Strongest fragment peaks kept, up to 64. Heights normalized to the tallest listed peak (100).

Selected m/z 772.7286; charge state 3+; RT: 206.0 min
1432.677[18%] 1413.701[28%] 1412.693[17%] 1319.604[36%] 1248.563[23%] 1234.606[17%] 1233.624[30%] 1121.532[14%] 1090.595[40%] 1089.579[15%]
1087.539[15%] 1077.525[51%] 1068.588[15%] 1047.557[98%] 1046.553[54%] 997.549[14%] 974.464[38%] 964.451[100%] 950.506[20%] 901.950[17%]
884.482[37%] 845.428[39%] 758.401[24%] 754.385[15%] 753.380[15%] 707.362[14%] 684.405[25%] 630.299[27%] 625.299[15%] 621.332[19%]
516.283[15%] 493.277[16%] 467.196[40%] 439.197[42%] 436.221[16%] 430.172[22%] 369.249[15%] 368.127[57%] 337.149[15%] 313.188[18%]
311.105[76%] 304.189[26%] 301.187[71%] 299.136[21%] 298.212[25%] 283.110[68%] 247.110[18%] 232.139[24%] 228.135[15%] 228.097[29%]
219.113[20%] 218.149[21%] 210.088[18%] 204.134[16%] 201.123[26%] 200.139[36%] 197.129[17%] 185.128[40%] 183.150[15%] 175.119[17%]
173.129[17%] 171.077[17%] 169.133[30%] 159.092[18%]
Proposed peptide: KIDGQQTIIAC[+58.0055]IESHQFQAK
Estimated confidence: 99%
Next best: none
Mods: carboxymethylation on C11 | Precursor error: +2.6 ppm | Intensity explained: 24% | Source protein: F-actin-capping protein subunit alpha-2 (CAPZA2, Q2QLG4) | Taxon: Callithrix jacchus | Order not fixed by the main ion series: K1-I8, F17-Q18, A19-K20
Fragment annotation:
m/z 845.43: y7
m/z 974.46: y8
m/z 884.48: b8
m/z 1319.60: y11
m/z 200.14: y2-H2O
m/z 201.12: y2-NH3
m/z 298.21: internal-IIA
m/z 758.40: y6
m/z 1248.56: y10
m/z 218.15: y2
m/z 621.33: y5
m/z 1432.68: y12
m/z 493.28: y4
m/z 754.39: b7-NH3
m/z 753.38: b7-H2O
m/z 1068.59: b10
m/z 1087.54: y9
m/z 997.55: b9

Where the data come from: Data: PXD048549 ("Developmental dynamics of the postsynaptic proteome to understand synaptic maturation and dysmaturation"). The study covers Callithrix jacchus and Mus musculus. Recorded for this sample: health: normal; time: adult; extract: postsynaptic density fraction. Protease used: trypsin. Precursors were fragmented using HCD; instrument: Q Exactive HF-X.